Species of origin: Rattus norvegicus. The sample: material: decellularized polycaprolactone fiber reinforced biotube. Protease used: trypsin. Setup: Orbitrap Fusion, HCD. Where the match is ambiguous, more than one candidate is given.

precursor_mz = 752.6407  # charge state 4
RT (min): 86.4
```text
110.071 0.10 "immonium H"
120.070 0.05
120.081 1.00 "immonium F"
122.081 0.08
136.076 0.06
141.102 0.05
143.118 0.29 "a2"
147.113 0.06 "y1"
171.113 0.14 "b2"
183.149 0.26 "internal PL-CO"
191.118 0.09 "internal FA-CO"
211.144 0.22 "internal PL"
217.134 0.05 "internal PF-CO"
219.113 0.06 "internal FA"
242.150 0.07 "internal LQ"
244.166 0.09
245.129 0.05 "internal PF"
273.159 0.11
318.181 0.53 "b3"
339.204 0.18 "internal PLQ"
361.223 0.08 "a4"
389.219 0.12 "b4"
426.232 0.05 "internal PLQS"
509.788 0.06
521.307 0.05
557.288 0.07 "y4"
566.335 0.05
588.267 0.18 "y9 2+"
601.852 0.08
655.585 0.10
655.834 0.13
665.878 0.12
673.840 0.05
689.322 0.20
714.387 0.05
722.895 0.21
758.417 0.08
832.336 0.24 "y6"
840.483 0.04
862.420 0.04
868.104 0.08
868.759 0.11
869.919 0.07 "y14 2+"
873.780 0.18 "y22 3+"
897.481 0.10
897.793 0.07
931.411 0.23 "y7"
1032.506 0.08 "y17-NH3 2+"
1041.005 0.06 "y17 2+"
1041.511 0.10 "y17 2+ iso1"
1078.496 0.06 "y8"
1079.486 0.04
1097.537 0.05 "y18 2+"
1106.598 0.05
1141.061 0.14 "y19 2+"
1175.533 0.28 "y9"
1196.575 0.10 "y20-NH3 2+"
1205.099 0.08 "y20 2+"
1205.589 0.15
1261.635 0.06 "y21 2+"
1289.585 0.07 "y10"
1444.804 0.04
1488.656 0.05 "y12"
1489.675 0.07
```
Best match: GLFAPLQSIQTLHLAQNPFVC(+57.02)DC(+57.02)HLK, very strong
PTMs: carbamidomethylation on C21 and carbamidomethylation on C23 | Elemental formula: C135H211N37O37S2 | Precursor mass error: +4.3 ppm | Precursor neutral mass: 3006.534 Da | Stretches of unproven order: G1-L2, Q10-L12, H13-L14, A15-Q16, C21-D22, C23-L25